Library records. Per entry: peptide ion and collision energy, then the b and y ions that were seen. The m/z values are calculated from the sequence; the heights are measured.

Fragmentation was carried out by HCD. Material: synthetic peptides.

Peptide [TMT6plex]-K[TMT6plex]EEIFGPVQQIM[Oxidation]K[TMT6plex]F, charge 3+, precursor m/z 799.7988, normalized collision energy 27
[358.739,111](b2++) [392.235,56](y4++)
[423.260,278](b3++) [479.802,389](b4++)
[520.294,111](y6++) [523.344,222](y2)
[553.337,500](b5++) [581.847,667](b6++)
[618.355,278](y8++) [630.374,222](b7++)
[646.865,167](y9++) [670.380,444](y3)
[679.908,889](b8++) [743.937,1000](b9++)
[783.464,333](y4) [807.966,889](b10++)
[845.513,56](b3) [864.508,389](b11++)
[911.522,222](y5) [958.597,167](b4)
[1039.581,222](y6) [1105.666,167](b5)
[1162.687,167](b6) [1292.723,56](y9)
[1358.808,111](b8)

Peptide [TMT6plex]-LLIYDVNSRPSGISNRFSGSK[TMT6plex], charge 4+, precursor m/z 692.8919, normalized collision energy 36
[343.254,190](b1) [376.276,95](y1)
[456.338,143](b2) [520.329,95](y3)
[569.422,190](b3) [607.361,143](y4)
[641.359,1000](y10++) [652.382,143](b9++)
[672.379,143](b16+++) [684.875,48](y11++)
[732.486,48](b4) [733.402,476](y12++)
[754.430,143](y5) [771.743,95](y19+++)
[809.438,238](y20+++) [829.477,95](b13++)
[847.513,619](b5) [946.581,48](b6)
[961.524,95](y16++)

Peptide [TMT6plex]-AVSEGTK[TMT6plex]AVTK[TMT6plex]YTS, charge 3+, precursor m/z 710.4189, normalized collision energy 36
[207.098,39](y2) [301.207,1000](b1)
[400.276,765](b2) [487.308,274](b3)
[566.342,588](b7++) [601.861,765](b8++)
[616.350,510](b4) [651.395,628](b9++)
[673.372,137](b5) [678.419,294](y8++)
[701.919,314](b10++) [727.419,216](y4)
[728.942,98](y9++) [757.453,686](y10++)
[774.419,78](b6) [821.974,176](y11++)
[828.466,510](y5) [865.490,628](y12++)
[915.025,529](y13++) [927.535,255](y6)
[998.572,235](y7) [1202.714,59](b8)

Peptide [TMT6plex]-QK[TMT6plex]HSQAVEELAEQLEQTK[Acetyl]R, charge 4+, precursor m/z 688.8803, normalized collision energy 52
[175.119,480](y1) [284.853,70](b3+++)
[313.864,40](b4+++) [345.224,100](y2)
[356.550,170](b5+++) [358.247,200](b2++)
[380.229,140](b6+++) [382.203,50](y9+++)
[426.776,360](b3++) [446.272,200](y3)
[470.292,370](b4++) [534.322,1000](b5++)
[569.840,900](b6++) [574.331,200](y4)
[619.375,310](b7++) [683.896,310](b8++)
[703.373,270](y5) [715.487,60](b2)
[748.417,180](b9++) [816.457,100](y6)
[944.516,40](y7) [1138.673,40](b6)